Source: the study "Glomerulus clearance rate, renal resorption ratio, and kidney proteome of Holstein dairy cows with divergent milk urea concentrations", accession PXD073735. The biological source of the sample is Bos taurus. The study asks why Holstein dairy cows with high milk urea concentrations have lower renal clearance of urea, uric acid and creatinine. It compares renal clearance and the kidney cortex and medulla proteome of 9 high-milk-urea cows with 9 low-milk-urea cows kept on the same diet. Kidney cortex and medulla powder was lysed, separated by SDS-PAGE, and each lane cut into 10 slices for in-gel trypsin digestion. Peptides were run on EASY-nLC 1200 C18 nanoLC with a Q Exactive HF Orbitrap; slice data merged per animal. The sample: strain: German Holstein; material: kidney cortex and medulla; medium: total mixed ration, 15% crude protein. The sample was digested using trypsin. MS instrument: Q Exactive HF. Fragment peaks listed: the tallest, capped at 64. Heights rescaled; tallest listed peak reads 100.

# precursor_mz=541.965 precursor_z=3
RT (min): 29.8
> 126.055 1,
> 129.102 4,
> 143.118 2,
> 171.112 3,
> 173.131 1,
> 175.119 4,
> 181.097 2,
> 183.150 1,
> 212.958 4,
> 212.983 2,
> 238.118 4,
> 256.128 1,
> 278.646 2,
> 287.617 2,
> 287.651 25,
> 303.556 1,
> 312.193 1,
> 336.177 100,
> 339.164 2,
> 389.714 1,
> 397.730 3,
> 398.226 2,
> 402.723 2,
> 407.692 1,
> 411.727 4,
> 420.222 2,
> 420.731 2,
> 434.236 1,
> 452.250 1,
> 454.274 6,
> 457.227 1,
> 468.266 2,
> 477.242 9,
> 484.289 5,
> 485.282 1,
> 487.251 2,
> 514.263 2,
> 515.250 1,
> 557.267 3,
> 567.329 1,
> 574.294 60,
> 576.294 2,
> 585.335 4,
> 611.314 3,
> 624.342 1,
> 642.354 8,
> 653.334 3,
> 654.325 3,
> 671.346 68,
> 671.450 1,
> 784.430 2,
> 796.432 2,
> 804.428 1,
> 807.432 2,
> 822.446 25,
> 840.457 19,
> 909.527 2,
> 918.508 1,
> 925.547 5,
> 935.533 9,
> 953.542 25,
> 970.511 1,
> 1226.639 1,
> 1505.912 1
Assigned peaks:
  175.119 y1
  420.222 y4
  477.242 y5
  574.294 y6
  287.651 y6++
  671.346 y7
  336.177 y7++
  784.430 y8
  484.289 b5
  585.335 b6
  642.354 b7
  840.457 b9
  420.731 b9++
  953.542 b10
  557.267 y6-NH3
  278.646 y6-H2O++
  653.334 y7-H2O
  654.325 y7-NH3
  434.236 y9-H2O++
  567.329 b6-H2O
  624.342 b7-H2O
  822.446 b9-H2O
  411.727 b9-H2O++
  935.533 b10-H2O
  468.266 b10-H2O++
  925.547 a10
  143.118 int. GL-CO
  171.112 int. GL
  238.118 int. TGP-H2O
  256.128 int. TGP
  312.193 int. PTL
  339.164 int. PPGS
Putative IDs: {"KGQGLTGPTLPPGSSAR": "99%"}
Modified residues: none | Calculated monoisotopic mass: 1622.8740 Da | Bonds covered: 9 of 16 | Protein: Peroxisomal bifunctional enzyme (EHHADH, A0AAA9SND8) | Observed mass: 1622.873 Da | Order not shown by the fragments: K1-L5, P8-T9, S14-A16